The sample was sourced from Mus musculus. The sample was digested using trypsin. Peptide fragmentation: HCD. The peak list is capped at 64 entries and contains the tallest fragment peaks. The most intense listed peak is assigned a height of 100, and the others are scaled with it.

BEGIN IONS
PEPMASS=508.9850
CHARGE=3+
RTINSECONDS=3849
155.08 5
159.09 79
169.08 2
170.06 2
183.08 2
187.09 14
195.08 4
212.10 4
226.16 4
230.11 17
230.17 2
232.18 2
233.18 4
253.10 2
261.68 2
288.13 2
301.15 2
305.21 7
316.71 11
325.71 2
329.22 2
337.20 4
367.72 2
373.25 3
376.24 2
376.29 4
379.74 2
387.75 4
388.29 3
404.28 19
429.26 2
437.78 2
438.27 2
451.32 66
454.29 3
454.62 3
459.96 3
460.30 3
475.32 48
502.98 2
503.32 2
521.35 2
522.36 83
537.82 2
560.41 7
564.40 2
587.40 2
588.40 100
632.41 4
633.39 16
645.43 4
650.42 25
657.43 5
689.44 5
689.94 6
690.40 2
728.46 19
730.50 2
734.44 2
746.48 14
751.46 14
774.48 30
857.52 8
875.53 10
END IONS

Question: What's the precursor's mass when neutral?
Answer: 1523.933 Da, from (m/z − 1.00728) × 3.

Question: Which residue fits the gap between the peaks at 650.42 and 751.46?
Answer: gap=101.04; residue=threonine (T); residue mass=101.05

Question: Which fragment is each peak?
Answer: 159.09 (immonium W), 212.10 (int. TQ-H2O), 226.16 (y1^2), 230.11 (int. TQ), 261.68 (y2^2), 288.13 (int. WT), 301.15 (int. TQA), 305.21 (tag ion), 325.71 (y3^2), 367.72 (y4-NH3^2), 376.24 (y4^2), 376.29 (a1), 404.28 (b1), 451.32 (y1), 475.32 (b2), 502.98 (parent-H2O^3), 503.32 (parent-H2O^3+i), 522.36 (y2), 560.41 (a3), 588.40 (b3), 632.41 (y3-H2O), 633.39 (y3-NH3), 650.42 (y3), 734.44 (y4-NH3), 751.46 (y4), 774.48 (b4), 857.52 (b5-H2O), 875.53 (b5)

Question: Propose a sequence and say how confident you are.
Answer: [TMTpro]-VALWTQAK[TMTpro]
Match confidence: firm, 99%
Lower-ranked matches: none close

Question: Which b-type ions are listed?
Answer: b1, b2, b3, b4 and b5.

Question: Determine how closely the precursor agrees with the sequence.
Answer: Expected m/z 508.9846; deviation +0.7 ppm.

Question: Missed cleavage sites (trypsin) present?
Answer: None.

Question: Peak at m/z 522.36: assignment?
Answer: m/z 522.36 is identified as y2, representing the last 2 residues (AK), charge 1+.